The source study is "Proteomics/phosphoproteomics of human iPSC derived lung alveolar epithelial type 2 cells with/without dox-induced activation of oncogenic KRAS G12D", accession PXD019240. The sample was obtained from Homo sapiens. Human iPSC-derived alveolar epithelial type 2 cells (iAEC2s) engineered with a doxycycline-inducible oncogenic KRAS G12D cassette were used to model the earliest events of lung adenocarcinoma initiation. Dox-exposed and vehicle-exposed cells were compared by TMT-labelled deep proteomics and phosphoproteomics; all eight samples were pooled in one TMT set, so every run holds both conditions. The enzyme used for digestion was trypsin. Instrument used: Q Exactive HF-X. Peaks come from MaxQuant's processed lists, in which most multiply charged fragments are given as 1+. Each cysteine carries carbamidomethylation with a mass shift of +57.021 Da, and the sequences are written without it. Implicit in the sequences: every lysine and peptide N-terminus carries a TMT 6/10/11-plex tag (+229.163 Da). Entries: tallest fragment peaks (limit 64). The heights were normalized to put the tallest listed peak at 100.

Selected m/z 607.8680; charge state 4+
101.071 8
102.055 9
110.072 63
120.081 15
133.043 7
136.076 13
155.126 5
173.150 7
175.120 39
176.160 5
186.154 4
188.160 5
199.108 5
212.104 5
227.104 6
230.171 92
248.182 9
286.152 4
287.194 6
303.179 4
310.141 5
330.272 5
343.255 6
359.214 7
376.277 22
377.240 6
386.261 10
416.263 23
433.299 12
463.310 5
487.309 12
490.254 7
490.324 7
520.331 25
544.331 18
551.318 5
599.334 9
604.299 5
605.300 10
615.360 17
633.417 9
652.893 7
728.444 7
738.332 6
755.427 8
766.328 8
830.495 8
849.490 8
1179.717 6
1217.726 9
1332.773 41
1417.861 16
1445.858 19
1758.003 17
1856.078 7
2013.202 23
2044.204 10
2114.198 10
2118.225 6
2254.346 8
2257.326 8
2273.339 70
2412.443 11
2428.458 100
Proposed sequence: GVTGPNIEKSVKDLQR
Estimated probability: 0.99
Modified residues: only the fixed ones
Molecular formula: C98[13C]12H189N26[15N]3O31
Theoretical neutral mass: 2427.4418 Da
Precursor mass error: +0.5 ppm
Matched intensity: 39%
Protein match: Isoform 2 of SPATS2-like protein (SPATS2L, Q9NUQ6-2)
Protein positions: 146-161
Precursor neutral mass: 2427.443 Da
Residues whose order the peaks leave open: P5-N6, I7-D13
Fragment ions: 101.071 is Imm-Q; 102.055 is Imm-E; 175.120 is y1; 230.171 is cleaved tag; 286.152 is y2-NH3; 287.194 is b1; 303.179 is y2; 386.261 is b2; 416.263 is y3; 487.309 is b3; 544.331 is b4; 755.427 is b6; 2013.202 is b13; 2254.346 is b15; 2428.458 is precursor